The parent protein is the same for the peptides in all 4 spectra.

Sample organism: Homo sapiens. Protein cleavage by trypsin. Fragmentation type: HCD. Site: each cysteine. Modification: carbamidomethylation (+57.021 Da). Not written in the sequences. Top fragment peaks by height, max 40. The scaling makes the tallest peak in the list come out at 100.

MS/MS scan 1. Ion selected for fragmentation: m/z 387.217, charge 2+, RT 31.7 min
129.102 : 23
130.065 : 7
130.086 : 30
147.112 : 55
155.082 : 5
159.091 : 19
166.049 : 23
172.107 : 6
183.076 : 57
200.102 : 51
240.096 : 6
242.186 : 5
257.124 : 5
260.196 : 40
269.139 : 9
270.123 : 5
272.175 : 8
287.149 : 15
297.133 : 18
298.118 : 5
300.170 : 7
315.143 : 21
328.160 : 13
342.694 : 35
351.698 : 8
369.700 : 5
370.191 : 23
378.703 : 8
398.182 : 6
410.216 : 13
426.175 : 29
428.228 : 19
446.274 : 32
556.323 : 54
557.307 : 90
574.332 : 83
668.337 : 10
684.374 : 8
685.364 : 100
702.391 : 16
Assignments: y1 +K (147.11); y2 +L (260.20); y3 +W (446.27); y4 +Q (574.33); y5 +Q (702.39); y5++ (351.70); b2 +AQ (200.10); b3 +Q (328.16); y1-H2O (129.10); y1-NH3 (130.09); y2-H2O (242.19); y4-H2O (556.32); y4-NH3 (557.31); y5-NH3 (685.36); b2-NH3 (183.08); a2 (172.11); p-NH3++ (378.70); internal-QQ (257.12); internal-WL-CO (272.18); internal-QW-CO (287.15); internal-WL (300.17); internal-QW (315.14); internal-QWL (428.23); immonium W (159.09)
Candidates, best first:
1. AQQWLK (high)

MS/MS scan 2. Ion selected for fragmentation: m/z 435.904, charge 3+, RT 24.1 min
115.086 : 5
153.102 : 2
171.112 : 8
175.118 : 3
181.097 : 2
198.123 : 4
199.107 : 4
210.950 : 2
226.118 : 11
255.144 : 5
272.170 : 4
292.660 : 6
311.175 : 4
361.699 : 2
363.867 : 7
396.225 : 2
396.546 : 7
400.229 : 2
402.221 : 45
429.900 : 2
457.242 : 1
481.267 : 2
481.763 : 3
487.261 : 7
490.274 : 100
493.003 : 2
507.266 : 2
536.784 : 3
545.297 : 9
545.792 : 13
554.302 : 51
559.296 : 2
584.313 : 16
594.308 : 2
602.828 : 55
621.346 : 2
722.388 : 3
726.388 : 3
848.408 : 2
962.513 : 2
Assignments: y1 +R (175.12); y2 +P (272.17); y3 +Q (400.23); y4 +S (487.26); y5 +P (584.31); y5++ (292.66); y7 +AA (726.39); y9++ +PR (490.27); y10++ +Q (554.30); y11++ +P (602.83); y11+++ (402.22); b2 +TP (199.11); b7 (722.39); b7++ (361.70); y2-NH3 (255.14); y9-NH3 (962.51); y9-H2O++ (481.27); y9-NH3++ (481.76); y10-H2O++ (545.30); y10-NH3++ (545.79); b2-H2O (181.10); a2 (171.11); p-H2O+++ (429.90); internal-PQ-CO (198.12); internal-PQ (226.12); internal-PQPRAA (621.35)
Candidates, best first:
1. TPQPRAAPSQPR (high)

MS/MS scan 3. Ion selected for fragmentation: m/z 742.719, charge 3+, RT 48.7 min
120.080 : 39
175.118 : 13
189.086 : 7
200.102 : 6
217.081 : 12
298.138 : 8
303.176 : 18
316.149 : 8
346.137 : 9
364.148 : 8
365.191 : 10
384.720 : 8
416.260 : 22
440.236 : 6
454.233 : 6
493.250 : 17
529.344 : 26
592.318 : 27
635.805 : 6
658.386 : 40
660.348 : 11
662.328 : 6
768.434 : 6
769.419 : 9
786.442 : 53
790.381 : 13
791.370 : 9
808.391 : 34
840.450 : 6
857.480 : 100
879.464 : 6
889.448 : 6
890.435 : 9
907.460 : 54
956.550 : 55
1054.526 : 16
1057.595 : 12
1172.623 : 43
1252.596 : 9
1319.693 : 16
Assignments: y1 +R (175.12); y2 +Q (303.18); y3 +L (416.26); y4 +L (529.34); y5 +E (658.39); y6 +Q (786.44); y7 +A (857.48); y8 +V (956.55); y9 +T (1057.60); y10 +N[+0.9840] (1172.62); y11 +F (1319.69); y11++ (660.35); b3 +LNH (365.19); b4 +Q (493.25); b5 +V (592.32); b7 +SE (808.39); b8 +V (907.46); b8++ (454.23); b9 +F (1054.53); b11++ +N[+0.9840]T (635.81); y6-H2O (768.43); y6-NH3 (769.42); y6-H2O++ (384.72); y7-NH3 (840.45); b6-NH3 (662.33); b7-H2O (790.38); b7-NH3 (791.37); b8-H2O (889.45); b8-NH3 (890.44); b11-H2O (1252.60); a8 (879.46); internal-SE-CO (189.09); internal-AQ (200.10); internal-SE (217.08); internal-VSE-H2O (298.14); internal-VSE (316.15); internal-FN[+0.9840]T-H2O (346.14); internal-FN[+0.9840]T (364.15); immonium F (120.08)
Candidates, best first:
1. LNHQVSEVFN[+0.9840]TVAQELLQR (high)

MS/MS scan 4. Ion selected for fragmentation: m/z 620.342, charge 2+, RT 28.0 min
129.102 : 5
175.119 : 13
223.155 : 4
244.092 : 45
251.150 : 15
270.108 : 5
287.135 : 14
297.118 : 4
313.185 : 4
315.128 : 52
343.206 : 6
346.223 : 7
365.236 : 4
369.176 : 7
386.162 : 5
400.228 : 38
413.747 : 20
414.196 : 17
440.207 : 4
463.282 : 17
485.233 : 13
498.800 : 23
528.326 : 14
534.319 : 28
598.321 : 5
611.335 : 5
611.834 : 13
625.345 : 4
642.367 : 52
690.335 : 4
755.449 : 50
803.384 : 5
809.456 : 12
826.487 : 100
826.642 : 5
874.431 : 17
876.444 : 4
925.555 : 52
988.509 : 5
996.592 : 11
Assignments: y1 +R (175.12); y3 +PA (343.21); y4 +G (400.23); y5 +K (528.33); y6 +N (642.37); y7 +L (755.45); y8 +A (826.49); y8++ (413.75); y9 +V (925.56); y9++ (463.28); y10 +A (996.59); y10++ (498.80); y11++ +A (534.32); b3 +GDA (244.09); b4 +A (315.13); b5 +V (414.20); b6 +A (485.23); b7 +L (598.32); y6-NH3 (625.35); y8-NH3 (809.46); b4-H2O (297.12); a4 (287.14); p-H2O++ (611.34); p-NH3++ (611.83); internal-AAVA (313.19)
Candidates, best first:
1. GDAAVALNKGPAR (high)

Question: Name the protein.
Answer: Ras-related protein Rab-17 (RAB17, Q9H0T7).

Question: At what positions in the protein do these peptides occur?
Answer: TPQPRAAPSQPR (7-18), AQQWLK (109-114), LNHQVSEVFNTVAQELLQR (165-183), GDAAVALNKGPAR (193-205).

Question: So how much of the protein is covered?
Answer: In residues: 50 of 212, or 24%.